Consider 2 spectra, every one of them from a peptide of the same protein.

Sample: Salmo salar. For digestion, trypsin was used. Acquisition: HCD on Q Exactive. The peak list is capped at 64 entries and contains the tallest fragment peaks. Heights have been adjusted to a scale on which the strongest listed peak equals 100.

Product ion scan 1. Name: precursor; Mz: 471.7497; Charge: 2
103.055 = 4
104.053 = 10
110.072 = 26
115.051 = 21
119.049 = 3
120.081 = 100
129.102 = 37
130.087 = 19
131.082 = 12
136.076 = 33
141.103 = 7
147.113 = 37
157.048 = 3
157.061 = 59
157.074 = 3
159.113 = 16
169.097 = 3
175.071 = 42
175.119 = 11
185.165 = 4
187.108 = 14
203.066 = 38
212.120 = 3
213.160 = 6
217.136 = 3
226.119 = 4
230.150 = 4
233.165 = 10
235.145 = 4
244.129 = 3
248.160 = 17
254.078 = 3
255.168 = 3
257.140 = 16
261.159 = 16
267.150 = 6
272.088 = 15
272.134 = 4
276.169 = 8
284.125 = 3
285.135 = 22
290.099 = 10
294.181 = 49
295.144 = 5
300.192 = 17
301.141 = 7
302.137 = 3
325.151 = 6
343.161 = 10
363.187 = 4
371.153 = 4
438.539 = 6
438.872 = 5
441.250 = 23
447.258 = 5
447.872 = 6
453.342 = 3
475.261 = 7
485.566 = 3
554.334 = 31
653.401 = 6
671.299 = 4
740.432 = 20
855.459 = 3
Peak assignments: y1 +K (147.113) | y2 +F (294.181) | y3 +F (441.250) | y4 +L (554.334) | y5 +V (653.401) | y6 +S (740.432) | y7 +D (855.459) | b2 +SD (203.066) | b3 +S (290.099) | y1-H2O (129.102) | y1-NH3 (130.087) | y2-H2O (276.169) | b3-H2O (272.088) | b4-H2O (371.153) | a2 (175.071) | SV-CO internal (159.113) | SV-H2O internal (169.097) | VL-CO internal (185.165) | SV internal (187.108) | VL internal (213.160) | LF-CO internal (233.165) | LF internal (261.159) | FF-CO internal (267.150) | DSV-H2O internal (284.125) | FF internal (295.144) | SVL internal (300.192) | DSV internal (302.137) | SVLF internal (447.258) | F immonium (120.081)
Peptide call: SDSVLFFK
Posterior probability: 99%
Other candidates: none found

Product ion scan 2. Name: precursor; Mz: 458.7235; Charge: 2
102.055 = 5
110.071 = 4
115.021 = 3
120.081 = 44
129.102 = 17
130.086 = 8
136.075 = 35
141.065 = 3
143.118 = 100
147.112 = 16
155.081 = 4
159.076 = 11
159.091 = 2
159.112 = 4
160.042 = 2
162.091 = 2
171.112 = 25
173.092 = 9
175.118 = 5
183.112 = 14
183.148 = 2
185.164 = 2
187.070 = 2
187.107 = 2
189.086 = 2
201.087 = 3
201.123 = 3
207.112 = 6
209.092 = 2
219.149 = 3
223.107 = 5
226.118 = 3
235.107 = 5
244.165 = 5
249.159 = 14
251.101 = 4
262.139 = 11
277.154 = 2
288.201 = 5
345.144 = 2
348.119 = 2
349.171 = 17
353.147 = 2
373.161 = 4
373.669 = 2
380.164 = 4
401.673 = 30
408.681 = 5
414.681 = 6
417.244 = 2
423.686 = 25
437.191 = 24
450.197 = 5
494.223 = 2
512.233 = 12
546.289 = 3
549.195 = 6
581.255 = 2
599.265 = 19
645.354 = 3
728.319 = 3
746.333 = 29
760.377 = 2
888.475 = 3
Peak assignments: y1 +K (147.112) | y2 +D (262.139) | y3 +S (349.171) | y4 +Y (512.233) | y5 +S (599.265) | y6 +F (746.333) | y6++ (373.669) | b2 +AV (171.112) | y1-H2O (129.102) | y1-NH3 (130.086) | y4-H2O (494.223) | y5-H2O (581.255) | y6-H2O (728.319) | a2 (143.118) | FS-CO internal (207.112) | SY-CO internal (223.107) | FS internal (235.107) | SY internal (251.101) | F immonium (120.081) | Y immonium (136.075)
Peptide call: AVFSYSDK
Posterior probability: 99%
Other candidates: none found

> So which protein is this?
Hemopexin (hpxb, A0A1S3MVQ2).

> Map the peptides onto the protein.
SDSVLFFK (165-172), AVFSYSDK (304-311).

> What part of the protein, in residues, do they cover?
Covered: 16 of 440 residues = 4%.